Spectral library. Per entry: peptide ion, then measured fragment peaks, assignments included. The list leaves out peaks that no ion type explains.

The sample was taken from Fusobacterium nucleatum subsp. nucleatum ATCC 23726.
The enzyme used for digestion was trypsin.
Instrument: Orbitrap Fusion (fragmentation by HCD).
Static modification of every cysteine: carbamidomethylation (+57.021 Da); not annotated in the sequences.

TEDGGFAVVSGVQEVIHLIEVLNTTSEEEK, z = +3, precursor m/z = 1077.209
-----
203.103,"915" [y3++]
230.078,"335" [internal DGG]
231.098,"641" [b2]
251.151,"282" [internal IH]
258.109,"351" [internal QE]
258.145,"351" [y2-H2O]
262.119,"340" [internal GGF]
276.156,"394" [y2]
328.114,"219" [b3-H2O]
333.156,"379" [internal GGFA]
346.125,"555" [b3]
357.178,"286" [internal VQE]
377.146,"285" [internal DGGF]
387.189,"385" [y3-H2O]
405.199,"250" [y3]
442.159,"496" [b5-H2O]
516.232,"247" [y4-H2O]
534.241,"312" [y4]
589.227,"611" [b6-H2O]
621.274,"729" [y5]
660.264,"905" [b7-H2O]
678.274,"322" [b7]
722.322,"528" [y6]
759.333,"322" [b8-H2O]
777.344,"233" [b8]
823.370,"545" [y7]
937.413,"886" [y8]
1050.497,"961" [y9]
1149.566,"514" [y10]
1177.611,"712" [y21++]
1227.143,"595" [y22++]
1276.682,"368" [y23++]
1278.610,"849" [y11]
1312.197,"323" [y24++]
1391.692,"994" [y12]
1504.777,"661" [y13]
1641.836,"999" [y14]
1754.922,"333" [y15]
-----
P(correct): 0.99

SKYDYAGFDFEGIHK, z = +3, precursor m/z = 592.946
-----
147.113,"392" [y1]
216.134,"367" [b2]
266.161,"567" [y2-H2O]
284.172,"999" [y2]
308.172,"202" [internal GIH]
320.124,"161" [internal GFD]
361.187,"148" [b3-H2O]
379.198,"126" [b3]
407.157,"116" [internal DYAG]
437.215,"114" [internal EGIH]
442.162,"196" [internal YDY]
454.278,"536" [y4]
494.226,"256" [b4]
565.310,"258" [y5-H2O]
583.321,"443" [y5]
657.290,"241" [b5]
730.390,"502" [y6]
767.339,"105" [b7-H2O]
785.347,"252" [b7]
827.406,"132" [y7-H2O]
845.417,"532" [y7]
992.487,"177" [y8]
1047.445,"153" [b9]
1049.507,"344" [y9]
1120.545,"139" [y10]
-----
P(correct): 0.99

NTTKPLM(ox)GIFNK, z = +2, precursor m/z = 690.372
-----
120.081,"180" [immonium F]
129.102,"999" [y1-H2O]
130.086,"106" [y1-NH3]
147.113,"230" [y1]
188.103,"190" [a2]
198.088,"138" [b2-H2O]
199.072,"104" [b2-NH3]
216.098,"390" [b2]
244.130,"128" [y2-NH3]
261.156,"348" [y2]
299.136,"150" [b3-H2O]
317.147,"54" [b3]
318.149,"56" [internal LM(ox)G]
358.180,"108" [internal PLM(ox)]
391.199,"56" [y3-NH3]
408.225,"268" [y3]
415.202,"118" [internal PLM(ox)G]
468.257,"55" [y8++]
528.286,"151" [internal PLM(ox)GI]
578.332,"124" [y5]
658.374,"65" [precursor-CH4SO++]
661.367,"103" [y6-CH4SO]
675.354,"64" [internal PLM(ox)GIF]
774.452,"52" [y7-CH4SO]
838.450,"45" [y7]
871.506,"701" [y8-CH4SO]
918.479,"44" [y8-NH3]
935.504,"390" [y8]
999.602,"83" [y9-CH4SO]
1063.599,"66" [y9]
1100.647,"103" [y10-CH4SO]
-----
P(correct): 0.99

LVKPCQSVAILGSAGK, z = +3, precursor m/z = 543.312
-----
147.113,"131" [y1]
157.134,"171" [internal AI-CO]
171.113,"71" [internal VA]
185.129,"98" [internal AI]
185.165,"621" [a2]
186.124,"123" [y2-H2O]
187.108,"60" [y2-NH3]
199.181,"56" [internal IL-CO]
204.134,"442" [y2]
213.160,"248" [b2]
227.176,"52" [internal IL]
230.096,"75" [internal PC-CO]
258.091,"217" [internal PC]
258.145,"110" [y3-NH3]
273.120,"60" [internal GSAG]
275.172,"358" [y3]
289.097,"64" [internal CQ]
362.204,"233" [y4]
386.150,"305" [internal PCQ]
398.213,"92" [b7-H2O++]
401.215,"107" [y5-H2O]
419.225,"999" [y5]
473.182,"184" [internal PCQS]
514.245,"53" [internal KPCQ]
514.299,"79" [y6-H2O]
532.310,"919" [y6]
572.250,"87" [internal PCQSV]
643.287,"97" [internal PCQSVA]
645.394,"356" [y7]
708.388,"96" [y14++]
716.431,"715" [y8]
726.397,"62" [b6]
795.419,"170" [b7-H2O]
813.430,"171" [b7]
815.500,"71" [y9]
902.533,"79" [y10]
983.535,"147" [b9]
-----
P(correct): 0.99